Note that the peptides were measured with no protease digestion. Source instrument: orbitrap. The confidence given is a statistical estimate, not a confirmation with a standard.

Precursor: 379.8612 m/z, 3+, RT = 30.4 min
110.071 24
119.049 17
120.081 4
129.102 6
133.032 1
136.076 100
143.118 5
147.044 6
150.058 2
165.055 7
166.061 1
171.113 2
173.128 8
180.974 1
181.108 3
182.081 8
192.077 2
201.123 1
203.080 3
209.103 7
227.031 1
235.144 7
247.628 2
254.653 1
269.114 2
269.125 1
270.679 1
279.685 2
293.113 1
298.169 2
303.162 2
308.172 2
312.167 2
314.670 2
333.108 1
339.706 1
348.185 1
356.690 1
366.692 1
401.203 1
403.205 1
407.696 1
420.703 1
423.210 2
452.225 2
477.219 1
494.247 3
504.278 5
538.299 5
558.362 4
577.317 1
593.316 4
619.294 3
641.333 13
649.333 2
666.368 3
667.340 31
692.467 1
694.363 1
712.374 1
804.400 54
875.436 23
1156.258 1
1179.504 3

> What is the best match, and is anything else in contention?
YVAHERLSY - confident, 99%

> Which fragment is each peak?
m/z 182.081: y1
m/z 269.114: y2
m/z 538.299: y4
m/z 667.340: y5
m/z 804.400: y6
m/z 875.436: y7
m/z 649.333: y5-18
m/z 235.144: a2
m/z 143.118: internal VA-28
m/z 171.113: internal VA
m/z 173.128: internal LS-28
m/z 181.108: internal AH-28
m/z 201.123: internal LS
m/z 209.103: internal AH
m/z 308.172: internal VAH
m/z 423.210: internal HER
m/z 494.247: internal AHER
m/z 110.071: immonium H
m/z 136.076: immonium Y

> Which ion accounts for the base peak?
m/z 136.076 corresponds to immonium Y, i.e. the immonium ion of tyrosine.

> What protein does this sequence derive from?
Twist-related protein 1 (TWIST1, Q15672), residues 177 to 185; the same sequence is also encoded elsewhere (other genes: 1).